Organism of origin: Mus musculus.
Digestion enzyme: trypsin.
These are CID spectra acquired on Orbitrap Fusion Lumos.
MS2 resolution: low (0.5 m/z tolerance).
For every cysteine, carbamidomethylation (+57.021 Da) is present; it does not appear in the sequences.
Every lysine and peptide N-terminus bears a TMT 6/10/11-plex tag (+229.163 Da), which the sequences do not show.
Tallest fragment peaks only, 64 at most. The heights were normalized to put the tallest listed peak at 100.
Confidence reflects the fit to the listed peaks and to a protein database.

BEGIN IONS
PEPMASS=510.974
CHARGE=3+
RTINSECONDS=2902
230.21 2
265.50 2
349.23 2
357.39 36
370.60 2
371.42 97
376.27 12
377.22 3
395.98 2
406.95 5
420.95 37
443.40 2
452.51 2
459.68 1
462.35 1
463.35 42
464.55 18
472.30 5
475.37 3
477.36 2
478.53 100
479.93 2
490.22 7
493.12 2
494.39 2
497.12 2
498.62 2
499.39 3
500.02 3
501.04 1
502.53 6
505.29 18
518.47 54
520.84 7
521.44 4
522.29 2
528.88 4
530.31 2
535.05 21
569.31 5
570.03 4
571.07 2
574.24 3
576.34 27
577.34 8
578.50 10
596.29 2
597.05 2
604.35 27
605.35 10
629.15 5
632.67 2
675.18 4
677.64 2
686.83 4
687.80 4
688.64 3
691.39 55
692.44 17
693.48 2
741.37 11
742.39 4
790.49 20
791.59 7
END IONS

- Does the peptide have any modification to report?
  Modifications to report: none.

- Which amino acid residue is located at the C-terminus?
  Lysine, K.

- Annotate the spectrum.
  y1 +K at 376.27 | y2 +S at 463.35 | y3 +I at 576.34 | y4 +D at 691.39 | y5 +V at 790.49 | b2 +FQ at 505.29 | b3 +V at 604.35 | b4 +H at 741.37 | b4++ at 371.42 | b5++ +V at 420.95 | b6++ +D at 478.53 | b7++ +I at 535.05 | b8++ +S at 578.50 | a1 at 349.23 | y3 13C at 577.34 | b3 13C at 605.35 | y4 13C at 692.44 | b4 13C at 742.39 | y5 13C at 791.59

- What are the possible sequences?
  1. FQVHVDISK	0.99

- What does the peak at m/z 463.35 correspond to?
  At m/z 463.35: y2, corresponding to the last 2 residues (SK), charge 1+.

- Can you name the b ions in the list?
  b2, b3, b4, b5, b6, b7 and b8.